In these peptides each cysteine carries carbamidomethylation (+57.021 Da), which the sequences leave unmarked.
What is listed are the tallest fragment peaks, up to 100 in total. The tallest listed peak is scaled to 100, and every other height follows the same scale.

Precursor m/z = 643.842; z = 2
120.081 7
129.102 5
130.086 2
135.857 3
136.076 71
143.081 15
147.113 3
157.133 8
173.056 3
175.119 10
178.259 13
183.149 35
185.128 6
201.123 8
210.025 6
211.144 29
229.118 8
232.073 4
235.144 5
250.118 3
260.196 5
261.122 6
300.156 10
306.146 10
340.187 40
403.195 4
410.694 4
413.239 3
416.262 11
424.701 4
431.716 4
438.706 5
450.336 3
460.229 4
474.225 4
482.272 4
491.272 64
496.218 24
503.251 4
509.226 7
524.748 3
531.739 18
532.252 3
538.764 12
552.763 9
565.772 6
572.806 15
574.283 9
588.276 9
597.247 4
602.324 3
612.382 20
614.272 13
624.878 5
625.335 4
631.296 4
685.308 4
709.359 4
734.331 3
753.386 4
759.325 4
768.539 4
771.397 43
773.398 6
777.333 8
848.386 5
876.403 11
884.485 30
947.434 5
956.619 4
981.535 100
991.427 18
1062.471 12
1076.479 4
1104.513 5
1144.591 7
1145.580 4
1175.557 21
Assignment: (carb)-VYPLEPELQR
Confidence: probable
Competing matches: nothing close
Backbone bonds with an ion: 6 of 9
Neutral mass: 1285.669 Da
Order taken from the database: E5-E7, L8-Q9
Ions assigned: immonium Y 136.076 | b_1+ 143.081 | y_1+ 175.119 | PL-CO internal 183.149 | PL internal 211.144 | YP internal 261.122 | b_2+ 306.146 | PLE internal 340.187 | b_3+ 403.195 | y_3+ 416.262 | y_8-H2O++ 482.272 | y_8++ 491.272 | YPLE internal 503.251 | y_9++ 572.806 | y_5-NH3+ 625.335 | y_6-H2O+ 753.386 | y_6+ 771.397 | y_7+ 884.485 | y_8+ 981.535 | y_9+ 1144.591

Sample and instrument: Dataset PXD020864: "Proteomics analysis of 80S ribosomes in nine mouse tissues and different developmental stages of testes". Organism: Mus musculus. Recorded for this sample: material: kidney; time: adult; extract: 80S ribosome (monosome) proteins. Proteins were digested with trypsin. MS2 spectra: HCD, acquired on Orbitrap Fusion Lumos.